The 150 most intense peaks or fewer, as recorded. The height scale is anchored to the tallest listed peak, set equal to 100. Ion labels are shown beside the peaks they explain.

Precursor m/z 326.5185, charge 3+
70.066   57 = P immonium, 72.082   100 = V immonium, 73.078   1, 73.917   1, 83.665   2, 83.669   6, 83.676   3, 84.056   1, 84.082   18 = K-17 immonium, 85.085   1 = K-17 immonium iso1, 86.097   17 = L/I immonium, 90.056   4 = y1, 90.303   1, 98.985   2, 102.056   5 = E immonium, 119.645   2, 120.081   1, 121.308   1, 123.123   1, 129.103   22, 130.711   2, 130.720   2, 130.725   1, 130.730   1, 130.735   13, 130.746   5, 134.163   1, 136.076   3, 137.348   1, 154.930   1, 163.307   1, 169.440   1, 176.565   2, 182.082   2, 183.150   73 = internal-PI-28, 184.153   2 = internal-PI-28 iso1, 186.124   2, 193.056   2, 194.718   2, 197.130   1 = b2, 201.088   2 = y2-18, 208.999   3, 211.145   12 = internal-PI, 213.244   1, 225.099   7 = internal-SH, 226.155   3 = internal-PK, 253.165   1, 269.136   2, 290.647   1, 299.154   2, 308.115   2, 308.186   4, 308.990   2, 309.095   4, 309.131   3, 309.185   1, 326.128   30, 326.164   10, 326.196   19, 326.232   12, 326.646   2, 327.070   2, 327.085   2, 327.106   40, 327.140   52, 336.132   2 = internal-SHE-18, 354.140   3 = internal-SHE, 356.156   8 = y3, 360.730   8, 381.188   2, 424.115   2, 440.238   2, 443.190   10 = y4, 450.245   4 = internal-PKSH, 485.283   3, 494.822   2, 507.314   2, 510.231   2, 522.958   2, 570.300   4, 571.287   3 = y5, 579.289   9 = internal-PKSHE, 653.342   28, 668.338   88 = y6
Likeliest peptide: VPIPKSHEA - 0.99
Theoretical neutral mass: 976.5342 Da; Precursor mass error: -0.5 ppm; Share of listed intensity explained: 56%; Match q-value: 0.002; Protein: Protein MANBAL (MANBAL, Q9NQG1); Precursor neutral mass: 976.534 Da

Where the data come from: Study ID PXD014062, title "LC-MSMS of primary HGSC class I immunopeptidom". Species: Homo sapiens. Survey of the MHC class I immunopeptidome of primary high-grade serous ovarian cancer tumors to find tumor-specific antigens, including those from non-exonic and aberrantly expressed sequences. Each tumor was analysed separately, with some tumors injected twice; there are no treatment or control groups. Sample details: material: ovarian tumor tissue; clinical group: high-grade serous ovarian carcinoma; extract: MHC class I immunoprecipitated peptides (W6/32). The spectra come from peptides that were not subjected to protease digestion. Run on Q Exactive HF.